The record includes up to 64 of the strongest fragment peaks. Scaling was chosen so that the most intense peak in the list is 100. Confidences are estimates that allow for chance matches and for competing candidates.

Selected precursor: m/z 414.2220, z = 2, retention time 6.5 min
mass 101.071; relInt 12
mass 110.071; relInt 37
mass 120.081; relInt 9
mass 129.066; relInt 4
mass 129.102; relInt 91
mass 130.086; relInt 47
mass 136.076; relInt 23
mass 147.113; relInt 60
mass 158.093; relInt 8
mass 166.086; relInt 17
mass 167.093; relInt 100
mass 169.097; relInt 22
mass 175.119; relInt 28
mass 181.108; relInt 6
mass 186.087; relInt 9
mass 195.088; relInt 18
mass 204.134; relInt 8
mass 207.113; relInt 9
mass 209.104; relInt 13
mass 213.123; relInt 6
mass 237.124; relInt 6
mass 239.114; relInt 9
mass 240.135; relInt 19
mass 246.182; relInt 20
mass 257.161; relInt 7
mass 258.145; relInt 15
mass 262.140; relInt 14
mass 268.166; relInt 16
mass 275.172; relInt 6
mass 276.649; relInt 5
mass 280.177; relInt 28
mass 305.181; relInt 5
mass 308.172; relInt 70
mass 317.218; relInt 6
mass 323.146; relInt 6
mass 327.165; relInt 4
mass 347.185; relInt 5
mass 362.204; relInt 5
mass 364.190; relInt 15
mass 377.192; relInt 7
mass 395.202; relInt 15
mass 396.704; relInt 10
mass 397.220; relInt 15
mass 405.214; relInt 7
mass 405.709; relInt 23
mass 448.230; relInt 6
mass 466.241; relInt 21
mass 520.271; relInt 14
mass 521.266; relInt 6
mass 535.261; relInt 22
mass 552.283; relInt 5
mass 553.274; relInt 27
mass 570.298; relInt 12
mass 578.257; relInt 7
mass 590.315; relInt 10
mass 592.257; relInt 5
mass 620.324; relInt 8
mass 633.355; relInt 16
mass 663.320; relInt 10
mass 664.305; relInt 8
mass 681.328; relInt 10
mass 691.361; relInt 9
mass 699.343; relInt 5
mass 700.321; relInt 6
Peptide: H[+57.0215]LSASQK
Reliability: low
Close rivals: [+57.0215]-HLSASQK, low
These differ only in where the modification sits.
Precursor neutral mass: 826.429 Da
Fragment annotation (top candidate): {"y1": 147.113, "y2": 275.172, "y3": 362.204, "y5": 520.271, "y6": 633.355, "b2": 308.172, "b3": 395.202, "b4": 466.241, "b5": 553.274, "b6": 681.328, "y1-H2O": 129.102, "y1-NH3": 130.086, "y2-H2O": 257.161, "y2-NH3": 258.145, "b3-H2O": 377.192, "b4-H2O": 448.230, "b5-H2O": 535.261, "b6-H2O": 663.320, "b6-NH3": 664.305, "a1": 167.093, "a2": 280.177, "precursor-H2O++": 405.214, "precursor-NH3++": 405.709, "immonium Q": 101.071, "immonium H": 110.071}

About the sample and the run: The study covers Homo sapiens and Mus musculus. The sample: material: pancreatic islets. Peptides were produced with trypsin as the protease. Instrument: Q Exactive (fragmentation by HCD).